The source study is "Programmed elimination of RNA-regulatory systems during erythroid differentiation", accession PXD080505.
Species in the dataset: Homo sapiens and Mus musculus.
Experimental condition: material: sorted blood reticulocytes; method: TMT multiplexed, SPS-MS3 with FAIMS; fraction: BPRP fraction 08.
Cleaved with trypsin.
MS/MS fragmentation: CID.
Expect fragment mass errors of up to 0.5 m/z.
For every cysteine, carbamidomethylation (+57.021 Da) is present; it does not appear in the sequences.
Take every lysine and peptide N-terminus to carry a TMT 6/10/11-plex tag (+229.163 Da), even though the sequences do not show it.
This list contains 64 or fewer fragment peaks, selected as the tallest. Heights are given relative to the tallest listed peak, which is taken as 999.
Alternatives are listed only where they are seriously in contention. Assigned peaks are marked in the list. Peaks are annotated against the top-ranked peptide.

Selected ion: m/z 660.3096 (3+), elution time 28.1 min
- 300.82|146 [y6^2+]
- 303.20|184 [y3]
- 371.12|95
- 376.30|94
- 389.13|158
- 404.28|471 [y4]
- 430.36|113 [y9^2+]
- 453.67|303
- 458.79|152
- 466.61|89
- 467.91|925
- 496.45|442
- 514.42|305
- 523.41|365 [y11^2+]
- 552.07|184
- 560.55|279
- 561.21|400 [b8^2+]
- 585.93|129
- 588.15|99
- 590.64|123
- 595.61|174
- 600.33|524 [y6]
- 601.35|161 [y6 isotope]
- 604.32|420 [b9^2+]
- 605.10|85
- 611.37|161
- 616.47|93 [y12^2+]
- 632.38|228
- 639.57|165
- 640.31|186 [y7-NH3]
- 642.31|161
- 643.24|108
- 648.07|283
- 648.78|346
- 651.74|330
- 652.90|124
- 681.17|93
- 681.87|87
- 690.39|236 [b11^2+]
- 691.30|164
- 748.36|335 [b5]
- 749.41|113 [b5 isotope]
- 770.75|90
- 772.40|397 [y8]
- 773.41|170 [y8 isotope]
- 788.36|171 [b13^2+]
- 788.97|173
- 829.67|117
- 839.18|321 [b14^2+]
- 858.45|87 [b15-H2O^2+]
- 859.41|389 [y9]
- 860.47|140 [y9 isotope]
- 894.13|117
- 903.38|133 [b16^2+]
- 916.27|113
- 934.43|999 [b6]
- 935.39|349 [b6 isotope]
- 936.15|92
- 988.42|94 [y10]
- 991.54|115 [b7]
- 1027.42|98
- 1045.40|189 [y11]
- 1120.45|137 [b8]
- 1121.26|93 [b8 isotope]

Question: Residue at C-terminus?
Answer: R (arginine).

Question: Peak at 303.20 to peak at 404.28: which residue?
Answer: It works out to 101.08, which fits threonine (T) (residue mass 101.05).

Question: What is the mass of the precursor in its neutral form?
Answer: Evaluating 3 × (m/z − 1.00728) gives 1977.907 Da.

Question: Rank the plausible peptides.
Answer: {"SMQDGWGESDGPVTGAR": "99%"}

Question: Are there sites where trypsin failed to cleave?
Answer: No site was missed.

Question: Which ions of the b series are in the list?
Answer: b5, b6, b7, b8, b9, b11, b13, b14 and b16.

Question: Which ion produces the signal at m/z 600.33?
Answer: The ion y6 accounts for m/z 600.33: the last 6 residues (PVTGAR), charge 1+.

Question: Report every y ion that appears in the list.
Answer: y3, y4, y6, y8, y9, y10, y11 and y12.